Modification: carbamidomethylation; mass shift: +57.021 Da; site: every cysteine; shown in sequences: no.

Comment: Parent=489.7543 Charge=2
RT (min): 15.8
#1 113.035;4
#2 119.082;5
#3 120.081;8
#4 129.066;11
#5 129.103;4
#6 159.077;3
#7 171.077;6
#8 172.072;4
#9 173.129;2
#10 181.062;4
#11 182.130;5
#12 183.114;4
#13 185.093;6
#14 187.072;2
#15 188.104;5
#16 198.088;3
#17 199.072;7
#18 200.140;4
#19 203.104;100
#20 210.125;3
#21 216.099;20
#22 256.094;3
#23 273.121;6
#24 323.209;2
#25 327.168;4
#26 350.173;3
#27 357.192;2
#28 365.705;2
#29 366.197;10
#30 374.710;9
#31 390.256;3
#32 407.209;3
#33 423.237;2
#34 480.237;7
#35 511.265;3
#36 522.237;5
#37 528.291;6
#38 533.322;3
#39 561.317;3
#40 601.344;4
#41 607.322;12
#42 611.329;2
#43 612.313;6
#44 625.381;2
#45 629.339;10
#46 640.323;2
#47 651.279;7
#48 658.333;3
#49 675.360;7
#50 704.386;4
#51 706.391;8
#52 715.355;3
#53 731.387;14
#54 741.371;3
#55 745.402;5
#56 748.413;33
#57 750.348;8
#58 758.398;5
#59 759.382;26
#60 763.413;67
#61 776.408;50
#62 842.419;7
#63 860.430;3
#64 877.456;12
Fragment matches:
| m/z | ion |
|---|---|
| 120.081 | imm. F |
| 172.072 | int NG |
| 185.093 | y2-18 |
| 188.104 | a2 |
| 198.088 | b2-18 |
| 199.072 | b2-17 |
| 203.104 | y2 |
| 216.099 | b2 |
| 256.094 | b3-17 |
| 273.121 | b3 |
| 350.173 | y3 |
| 511.265 | b5-17 |
| 528.291 | b5 |
| 601.344 | a6 |
| 607.322 | y5 |
| 611.329 | b6-18 |
| 612.313 | b6-17 |
| 629.339 | b6 |
| 706.391 | y6 |
| 745.402 | y7-18 |
| 748.413 | a7 |
| 758.398 | b7-18 |
| 759.382 | b7-17 |
| 763.413 | y7 |
| 776.408 | b7 |
| 860.430 | y8-17 |
| 877.456 | y8 |
Sequence: TNGVRTFPS
Confidence in the match: confident
Modifications: none; Explained intensity: 71%; Bond coverage: 7 of 8; Precursor neutral mass: 977.494 Da; Specificity: one end was not made by the enzyme; Residues whose order the peaks leave open: P8-S9

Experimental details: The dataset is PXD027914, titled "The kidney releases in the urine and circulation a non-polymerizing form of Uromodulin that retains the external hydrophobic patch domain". Sampled organism(s): Homo sapiens. Experimental condition: method: Orbitrap Fusion Lumos, chymotrypsin digest, EThcD. Proteins were digested with chymotrypsin. The peptide ions were fragmented by HCD.